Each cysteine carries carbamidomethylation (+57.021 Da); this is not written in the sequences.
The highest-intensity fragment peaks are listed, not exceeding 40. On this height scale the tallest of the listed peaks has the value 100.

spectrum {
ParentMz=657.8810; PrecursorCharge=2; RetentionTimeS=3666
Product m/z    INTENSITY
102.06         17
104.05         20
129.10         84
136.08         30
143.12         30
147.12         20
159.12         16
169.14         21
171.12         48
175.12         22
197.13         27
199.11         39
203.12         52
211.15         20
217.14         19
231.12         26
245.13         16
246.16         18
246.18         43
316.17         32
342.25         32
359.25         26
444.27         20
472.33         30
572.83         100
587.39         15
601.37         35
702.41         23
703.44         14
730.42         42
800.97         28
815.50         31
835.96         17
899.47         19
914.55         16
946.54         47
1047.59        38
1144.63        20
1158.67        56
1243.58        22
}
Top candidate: VAPTMLDLLDVK (confident, 99%)
Precursor error: +15.9 ppm | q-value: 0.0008 | Measured neutral mass: 1313.747 Da
Fragment assignments: 572.83: y10++; 129.10: y1-H2O; 171.12: b2; 946.54: y8; 246.18: y2; 1047.59: y9; 815.50: y7; 143.12: a2; 702.41: y6; 147.12: y1; 104.05: imm(M); 587.39: y5

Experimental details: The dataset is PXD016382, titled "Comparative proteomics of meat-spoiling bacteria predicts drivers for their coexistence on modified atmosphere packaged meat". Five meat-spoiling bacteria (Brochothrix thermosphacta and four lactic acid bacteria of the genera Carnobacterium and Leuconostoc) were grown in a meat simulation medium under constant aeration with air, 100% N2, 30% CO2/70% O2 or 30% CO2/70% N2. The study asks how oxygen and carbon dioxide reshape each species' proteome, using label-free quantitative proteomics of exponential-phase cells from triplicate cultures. The sample: material: bacterial cells; medium: meat simulation medium; time: exponential growth phase. The protease here was trypsin. Precursors were fragmented using HCD; instrument: Q Exactive HF-X.